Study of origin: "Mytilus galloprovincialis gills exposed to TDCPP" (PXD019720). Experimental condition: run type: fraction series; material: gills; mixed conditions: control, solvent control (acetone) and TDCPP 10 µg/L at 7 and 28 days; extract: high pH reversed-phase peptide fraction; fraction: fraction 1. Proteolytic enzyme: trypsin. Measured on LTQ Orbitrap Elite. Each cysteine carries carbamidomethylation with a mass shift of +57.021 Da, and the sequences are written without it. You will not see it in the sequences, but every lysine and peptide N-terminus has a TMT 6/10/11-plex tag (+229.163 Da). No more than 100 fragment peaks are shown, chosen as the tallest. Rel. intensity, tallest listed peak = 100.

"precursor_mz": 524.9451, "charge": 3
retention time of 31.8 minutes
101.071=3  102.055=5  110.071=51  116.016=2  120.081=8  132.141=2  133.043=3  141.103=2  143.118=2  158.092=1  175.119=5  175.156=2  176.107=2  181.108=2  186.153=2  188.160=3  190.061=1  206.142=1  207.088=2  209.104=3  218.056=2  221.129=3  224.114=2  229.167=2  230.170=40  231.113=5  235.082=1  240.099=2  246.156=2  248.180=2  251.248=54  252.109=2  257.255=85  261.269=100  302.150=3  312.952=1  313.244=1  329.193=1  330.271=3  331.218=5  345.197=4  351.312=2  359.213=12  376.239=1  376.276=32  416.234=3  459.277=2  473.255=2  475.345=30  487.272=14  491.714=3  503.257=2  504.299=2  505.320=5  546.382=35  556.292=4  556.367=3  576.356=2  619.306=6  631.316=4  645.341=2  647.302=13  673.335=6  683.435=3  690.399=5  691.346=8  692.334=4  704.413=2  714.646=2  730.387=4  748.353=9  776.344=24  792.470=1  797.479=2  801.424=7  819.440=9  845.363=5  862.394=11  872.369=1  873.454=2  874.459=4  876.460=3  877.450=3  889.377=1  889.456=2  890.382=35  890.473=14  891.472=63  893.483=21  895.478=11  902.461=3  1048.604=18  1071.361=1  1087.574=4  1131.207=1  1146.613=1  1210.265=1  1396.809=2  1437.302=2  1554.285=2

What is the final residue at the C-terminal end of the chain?
Lysine, K.

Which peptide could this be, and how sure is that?
EQCENHAVK (confidence 0.99)

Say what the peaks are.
{"immonium Q": 101.071, "immonium E": 102.055, "immonium H": 110.071, "immonium C(cam)": 133.043, "whole tag": 230.170, "a1": 331.218, "b1": 359.213, "y1": 376.276, "a2": 459.277, "y2": 475.345, "b2": 487.272, "y3": 546.382, "a3": 619.306, "b3": 647.302, "y4": 683.435, "a4": 748.353, "b4": 776.344, "y5": 797.479, "a5": 862.394, "b5-H2O": 872.369, "b5": 890.382}